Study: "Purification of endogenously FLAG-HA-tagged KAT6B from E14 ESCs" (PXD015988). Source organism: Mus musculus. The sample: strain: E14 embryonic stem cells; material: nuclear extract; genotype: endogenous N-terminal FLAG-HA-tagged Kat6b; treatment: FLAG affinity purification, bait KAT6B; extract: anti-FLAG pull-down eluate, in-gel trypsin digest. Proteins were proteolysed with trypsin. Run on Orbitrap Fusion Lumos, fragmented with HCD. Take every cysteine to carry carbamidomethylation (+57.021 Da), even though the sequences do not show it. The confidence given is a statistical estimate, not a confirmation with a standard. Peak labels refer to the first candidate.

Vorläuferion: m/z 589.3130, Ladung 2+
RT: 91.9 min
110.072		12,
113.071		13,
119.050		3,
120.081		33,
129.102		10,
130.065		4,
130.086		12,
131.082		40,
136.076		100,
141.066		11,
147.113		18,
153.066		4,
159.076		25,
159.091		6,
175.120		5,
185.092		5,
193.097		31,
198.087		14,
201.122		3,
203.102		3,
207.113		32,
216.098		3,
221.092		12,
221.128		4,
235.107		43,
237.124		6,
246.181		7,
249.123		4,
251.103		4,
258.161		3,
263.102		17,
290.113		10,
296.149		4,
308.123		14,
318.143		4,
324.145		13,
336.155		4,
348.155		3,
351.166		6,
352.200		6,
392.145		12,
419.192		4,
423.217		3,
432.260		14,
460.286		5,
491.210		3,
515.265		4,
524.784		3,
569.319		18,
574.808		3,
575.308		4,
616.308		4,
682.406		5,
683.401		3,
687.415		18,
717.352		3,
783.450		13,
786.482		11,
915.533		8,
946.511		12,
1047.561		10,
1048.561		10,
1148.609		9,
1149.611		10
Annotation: {"175.120": "y1 +R", "460.286": "y4 +TAL", "687.415": "y6 +VQ", "786.482": "y7 +V", "915.533": "y8 +E", "263.102": "b2 +DF", "392.145": "b3 +E", "491.210": "b4 +V", "235.107": "a2", "120.081": "Imm-F"}
Suggested sequence: DFEVVQTALR
Assignment confidence: firm, 99%
Mods: none
Elemental formula: C52H84N14O17
Precursor mass error: -2.1 ppm
Source protein: Integrator complex subunit 1 (Ints1, Q6P4S8)
Residues: 2138-2147
Species: Mus musculus
Residues whose order the peaks leave open: D1-F2, V5-Q6, T7-L9